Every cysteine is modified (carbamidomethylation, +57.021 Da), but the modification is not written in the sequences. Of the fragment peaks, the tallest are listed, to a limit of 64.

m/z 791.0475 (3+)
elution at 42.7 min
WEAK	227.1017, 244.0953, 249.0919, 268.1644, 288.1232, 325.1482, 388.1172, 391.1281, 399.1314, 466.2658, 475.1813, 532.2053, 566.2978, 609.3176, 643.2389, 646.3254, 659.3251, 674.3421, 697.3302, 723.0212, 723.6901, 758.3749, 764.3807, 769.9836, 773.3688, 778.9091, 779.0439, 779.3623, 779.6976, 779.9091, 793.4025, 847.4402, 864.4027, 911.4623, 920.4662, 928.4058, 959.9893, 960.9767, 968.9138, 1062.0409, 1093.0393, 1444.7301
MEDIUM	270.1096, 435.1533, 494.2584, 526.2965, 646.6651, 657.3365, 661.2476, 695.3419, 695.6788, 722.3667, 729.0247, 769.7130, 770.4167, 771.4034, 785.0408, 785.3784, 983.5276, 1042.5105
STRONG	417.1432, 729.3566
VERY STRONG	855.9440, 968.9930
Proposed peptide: GETM(ox)PEPGLPESFNVLMHELK [0.99]
Modifications: oxidation on M4; Molecular formula: C104H163N25O34S2; Calculated monoisotopic mass: 2370.1236 Da; Mass error: -1.2 ppm; Matched intensity: 84%; Cleavages seen: 12 of 20; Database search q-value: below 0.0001; Observed mass: 2370.121 Da; Residues the ladder does not order: G1-E2, P7-G8, P10-E11, S12-F13, N14-V15, H18-K21
Peak labels: y_17++ 968.99; y_15++ 855.94; b_4-H2O 417.14; y_19+++ iso1 729.36; y_12++ 722.37; b_4 435.15; precursor-CH4SO+++ 769.71; y_18+++ iso1 695.68; precursor-H2O+++ iso1 785.38; PEPGL internal 494.26; b_3-H2O 270.11; y_18+++ 695.34; precursor-H2O+++ 785.04; y_19+++ 729.02; b_6 661.25; y_18++ 1042.51; y_6 770.42; y_5 657.34; y_4 526.30; y_8 983.53; y_16-H2O++ 911.46; b_9 928.41; y_17-H2O++ 959.99; PGL internal 268.16; b_9-CH4SO 864.40; y_19++ 1093.04; y_16++ 920.47; b_6-H2O 643.24; y_10++ 609.32; b_5 532.21; TM(ox) internal 249.09; ETM(ox)P internal 475.18; y_13++ 778.91; PE internal 227.10

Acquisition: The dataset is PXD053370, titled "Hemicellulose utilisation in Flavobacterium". Organism of origin: Flavobacterium sp. F52. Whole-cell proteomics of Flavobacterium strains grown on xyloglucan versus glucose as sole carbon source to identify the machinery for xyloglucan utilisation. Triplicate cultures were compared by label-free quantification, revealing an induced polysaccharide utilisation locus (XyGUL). Sample details: strain: DSM2064 (UW101); material: whole cells; medium: minimal A medium with xyloglucan. Protease: trypsin. Source instrument: Orbitrap Fusion.